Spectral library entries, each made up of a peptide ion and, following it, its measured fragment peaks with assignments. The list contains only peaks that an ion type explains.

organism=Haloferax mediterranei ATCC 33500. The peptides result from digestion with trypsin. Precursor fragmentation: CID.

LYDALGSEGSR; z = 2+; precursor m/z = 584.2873
249.16: 100 [a2]
463.22: 59 [b4]
86.09: 46 [immonium L/I]
592.27: 40 [y6]
392.18: 34 [b3]
136.07: 33 [immonium Y]
705.34: 26 [y7]
891.42: 23 [y9]
776.39: 23 [y8]
277.15: 20 [b2]
1054.46: 19 [y10]
535.25: 16 [y5]
518.73: 15 [y10-H2O^2+]
350.13: 12 [int(YDA)]
157.11: 10 [y1-H2O]
448.22: 10 [y4]
576.30: 7 [b5]
575.29: 6 [precursor-H2O^2+]
720.35: 4 [b7]
558.29: 4 [b5-H2O]
575.77: 4 [precursor-NH3^2+]
758.37: 4 [y8-H2O]
615.31: 4 [b6-H2O]
Confidence: 0.99

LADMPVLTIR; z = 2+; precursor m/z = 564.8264
300.15: 100 [b3]
698.45: 98 [y6]
86.10: 67 [immonium L/I]
157.13: 40 [a2]
944.52: 39 [y8]
185.13: 29 [b2]
349.73: 25 [y6^2+]
431.19: 22 [b4]
829.49: 16 [y7]
389.25: 9 [y3]
1015.57: 6 [y9]
627.31: 4 [b6]
555.82: 3 [precursor-H2O^2+]
601.39: 3 [y5]
472.77: 2 [y8^2+]
998.54: 2 [y9-NH3]
927.50: 2 [y8-NH3]
288.21: 2 [y2]
Confidence: 0.99

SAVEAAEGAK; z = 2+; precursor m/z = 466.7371
72.08: 100 [immonium V]
159.08: 79 [b2]
131.08: 73 [a2]
675.33: 56 [y7]
258.14: 44 [b3]
546.29: 43 [y6]
275.17: 23 [y3]
774.40: 23 [y8]
387.70: 19 [y8^2+]
404.21: 18 [y4]
440.22: 17 [b5-H2O]
475.25: 14 [y5]
657.32: 12 [y7-H2O]
457.74: 7 [precursor-H2O^2+]
201.12: 7 [y2-NH3]
387.19: 3 [b4]
229.12: 2 [int(VE)]
Confidence: 0.99

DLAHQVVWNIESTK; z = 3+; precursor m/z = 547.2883
72.08: 100 [immonium V]
159.09: 81 [immonium W]
763.41: 55 [b7]
664.34: 52 [b6]
691.36: 51 [y6]
110.07: 40 [immonium H]
86.09: 37 [immonium L/I]
201.12: 37 [a2]
877.44: 31 [y7]
88.04: 28 [a1]
565.28: 24 [b5]
577.31: 23 [y5]
430.72: 18 [y7-NH3^2+]
464.24: 18 [y4]
129.10: 17 [y1-H2O]
337.67: 17 [y6-NH3^2+]
335.19: 16 [y3]
230.15: 13 [y2-H2O]
382.21: 12 [b7^2+]
101.07: 12 [immonium Q]
541.61: 10 [precursor-NH3^3+]
820.43: 10 [precursor^2+]
373.20: 10 [b7-H2O^2+]
976.50: 9 [y8]
229.12: 8 [b2]
289.16: 8 [y5^2+]
147.11: 8 [y1]
300.16: 7 [b3]
Confidence: 0.99

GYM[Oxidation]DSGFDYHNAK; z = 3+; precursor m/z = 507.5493
193.10: 100 [a2]
136.07: 50 [immonium Y]
129.10: 49 [y1-H2O]
577.75: 25 [y10^2+ iso1]
147.11: 22 [y1]
577.25: 20 [y10^2+]
316.66: 20 [y5^2+]
650.77: 19 [y11^2+]
447.71: 19 [y7^2+]
476.21: 18 [y8^2+]
84.08: 18 [immonium K-NH3]
488.53: 18 [y12^3+]
894.40: 16 [y7]
120.08: 14 [immonium F]
747.34: 13 [y6]
60.04: 10 [immonium S]
110.07: 10 [immonium H]
615.28: 9 [y5-NH3]
519.73: 9 [y9^2+]
426.13: 8 [int(YM[Oxidation]D)]
315.16: 7 [y3-NH3]
332.19: 6 [y3]
483.15: 5 [b4]
568.25: 5 [y10-H2O^2+]
304.13: 5 [b3-CH4SO]
Confidence: 0.90